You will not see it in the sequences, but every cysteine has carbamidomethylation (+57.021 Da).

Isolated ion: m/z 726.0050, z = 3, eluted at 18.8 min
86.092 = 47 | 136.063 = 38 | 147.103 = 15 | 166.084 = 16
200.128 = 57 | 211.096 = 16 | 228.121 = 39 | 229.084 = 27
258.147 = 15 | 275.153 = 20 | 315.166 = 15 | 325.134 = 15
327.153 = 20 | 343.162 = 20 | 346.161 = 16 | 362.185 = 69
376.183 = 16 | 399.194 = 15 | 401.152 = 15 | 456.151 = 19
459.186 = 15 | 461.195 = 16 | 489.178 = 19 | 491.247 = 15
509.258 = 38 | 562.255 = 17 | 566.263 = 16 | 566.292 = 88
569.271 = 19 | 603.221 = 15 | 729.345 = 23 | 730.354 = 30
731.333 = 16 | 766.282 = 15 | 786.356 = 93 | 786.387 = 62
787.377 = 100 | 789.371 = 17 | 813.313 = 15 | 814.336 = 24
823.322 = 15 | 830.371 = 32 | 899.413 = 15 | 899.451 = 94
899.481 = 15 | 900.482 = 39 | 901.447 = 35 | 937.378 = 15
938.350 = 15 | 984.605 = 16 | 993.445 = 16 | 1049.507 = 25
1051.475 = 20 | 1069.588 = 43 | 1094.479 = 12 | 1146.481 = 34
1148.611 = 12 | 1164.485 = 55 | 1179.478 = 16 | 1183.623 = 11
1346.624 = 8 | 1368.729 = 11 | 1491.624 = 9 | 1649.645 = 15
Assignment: NLNPEDFYNGLLGYGFSQK, 90%
Precursor error: -15.7 ppm
Explained intensity: 27%
Measured neutral mass: 2174.993 Da
Peak identities:
- y2-17, 258.147
- y5, 566.292
- y6, 729.345
- y7, 786.387
- b7, 830.371
- y8, 899.451
- b8, 993.445
- y10, 1069.588
- b10-18, 1146.481
- b10, 1164.485
- y11, 1183.623

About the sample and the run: Sample conditions: organism: Helicobacter pylori. Digested with trypsin.